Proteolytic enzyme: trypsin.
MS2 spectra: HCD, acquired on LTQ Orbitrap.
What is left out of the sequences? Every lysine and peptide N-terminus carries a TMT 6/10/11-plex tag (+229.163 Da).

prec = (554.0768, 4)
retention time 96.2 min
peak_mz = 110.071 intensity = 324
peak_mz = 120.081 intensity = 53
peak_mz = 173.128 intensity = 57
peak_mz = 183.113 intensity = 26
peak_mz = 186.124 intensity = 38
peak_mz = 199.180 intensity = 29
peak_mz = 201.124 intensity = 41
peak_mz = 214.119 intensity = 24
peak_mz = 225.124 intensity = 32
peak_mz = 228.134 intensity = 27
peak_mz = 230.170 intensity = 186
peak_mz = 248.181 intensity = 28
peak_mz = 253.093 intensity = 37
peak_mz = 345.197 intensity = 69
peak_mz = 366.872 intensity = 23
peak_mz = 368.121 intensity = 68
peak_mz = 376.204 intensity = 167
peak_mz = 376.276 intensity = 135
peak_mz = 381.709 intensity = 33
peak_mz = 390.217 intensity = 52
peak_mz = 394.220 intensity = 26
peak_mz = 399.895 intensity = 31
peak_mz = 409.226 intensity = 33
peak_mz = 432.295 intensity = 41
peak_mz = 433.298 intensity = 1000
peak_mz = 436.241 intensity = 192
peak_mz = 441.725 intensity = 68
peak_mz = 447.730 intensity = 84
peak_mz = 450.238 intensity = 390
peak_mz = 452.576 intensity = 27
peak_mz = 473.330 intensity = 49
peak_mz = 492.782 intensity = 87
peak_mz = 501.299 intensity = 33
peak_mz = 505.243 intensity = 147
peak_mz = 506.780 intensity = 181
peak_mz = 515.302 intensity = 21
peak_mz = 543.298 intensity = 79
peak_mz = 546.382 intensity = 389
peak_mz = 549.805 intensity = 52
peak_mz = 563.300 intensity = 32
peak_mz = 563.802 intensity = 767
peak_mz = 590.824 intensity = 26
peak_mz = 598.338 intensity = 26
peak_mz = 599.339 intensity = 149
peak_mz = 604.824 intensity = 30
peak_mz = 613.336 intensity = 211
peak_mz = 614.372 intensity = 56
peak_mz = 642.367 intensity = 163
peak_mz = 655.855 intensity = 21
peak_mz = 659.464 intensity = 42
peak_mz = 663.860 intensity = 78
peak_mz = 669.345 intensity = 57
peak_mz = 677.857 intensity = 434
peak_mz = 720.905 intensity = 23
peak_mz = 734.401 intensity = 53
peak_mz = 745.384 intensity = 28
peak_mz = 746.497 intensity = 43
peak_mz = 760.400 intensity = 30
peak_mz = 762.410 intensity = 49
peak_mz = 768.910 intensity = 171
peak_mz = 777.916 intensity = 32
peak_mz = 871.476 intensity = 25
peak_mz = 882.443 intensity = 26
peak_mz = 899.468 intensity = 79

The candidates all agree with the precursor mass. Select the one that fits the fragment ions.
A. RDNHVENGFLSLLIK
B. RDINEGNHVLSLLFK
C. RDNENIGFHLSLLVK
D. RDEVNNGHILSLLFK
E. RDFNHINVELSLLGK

E (RDFNHINVELSLLGK). Ion types: b and y; matched: 3 for A, 4 for B, 3 for C, 3 for D and 18 for E.

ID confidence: 99%
Peaks accounted for:
| m/z | ion |
|---|---|
| 110.071 | Imm-H |
| 120.081 | Imm-F |
| 173.128 | int(LS-CO) |
| 183.113 | int(LS-H2O) |
| 186.124 | int(NV-CO) |
| 201.124 | int(LS) |
| 214.119 | int(NV) |
| 228.134 | int(IN) |
| 230.170 | intact tag |
| 376.204 | b7+++ |
| 376.276 | y1 |
| 381.709 | b4++ |
| 409.226 | b8+++ |
| 433.298 | y2 |
| 441.725 | b5-NH3++ |
| 450.238 | b5++ |
| 501.299 | b2 |
| 506.780 | b6++ |
| 546.382 | y3 |
| 563.802 | b7++ |
| 604.824 | b8-NH3++ |
| 613.336 | b8++ |
| 659.464 | y4 |
| 669.345 | b9-NH3++ |
| 677.857 | b9++ |
| 734.401 | b10++ |
| 745.384 | b4-NH3 |
| 746.497 | y5 |
| 762.410 | b4 |
| 768.910 | b11-H2O++ |
| 777.916 | b11++ |
| 871.476 | a5 |
| 882.443 | b5-NH3 |
| 899.468 | b5 |